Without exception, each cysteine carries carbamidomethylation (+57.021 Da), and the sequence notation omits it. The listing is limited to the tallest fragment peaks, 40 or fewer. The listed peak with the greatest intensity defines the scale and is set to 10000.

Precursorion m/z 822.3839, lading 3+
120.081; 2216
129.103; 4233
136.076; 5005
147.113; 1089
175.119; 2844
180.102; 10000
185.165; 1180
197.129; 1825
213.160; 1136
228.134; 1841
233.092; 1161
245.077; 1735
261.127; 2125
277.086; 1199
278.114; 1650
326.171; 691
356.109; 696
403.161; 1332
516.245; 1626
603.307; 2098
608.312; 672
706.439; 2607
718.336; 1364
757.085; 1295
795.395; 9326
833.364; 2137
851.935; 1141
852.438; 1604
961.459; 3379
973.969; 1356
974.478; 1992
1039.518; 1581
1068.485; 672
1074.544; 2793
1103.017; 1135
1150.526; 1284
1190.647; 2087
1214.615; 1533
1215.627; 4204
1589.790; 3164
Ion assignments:
ion	m/z
y1 +R	175.12
y5	603.31
y6 +D	718.34
y7 +D	833.36
y8 +K	961.46
y9 +I	1074.54
y13	1589.79
y13^2	795.40
y14^2 +L	851.94
y16^2 +DE	973.97
y18^2 +EE	1103.02
b2 +LM[+15.9949]	261.13
b2-CH4SO	197.13
b3-CH4SO	326.17
internal-PSW[+31.9898]	403.16
internal-LPSW[+31.9898]	516.25
y14^2 iso1	852.44
y16^2 iso1	974.48
Rank 1: LM[+15.9949]EEDELPSW[+31.9898]IIKDDAEVER
How sure: 0.70
Lower-ranked matches: LM[+15.9949]EEDELPSW[+31.9898]ILKDDAEVER - 0.15

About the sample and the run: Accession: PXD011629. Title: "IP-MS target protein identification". Recorded for this sample: material: SDS-PAGE gel band of immunoprecipitate; treatment: immunoprecipitation with monoclonal antibody; extract: antibody pull-down, in-gel digest. The sample was digested using trypsin. Precursor fragmentation: HCD.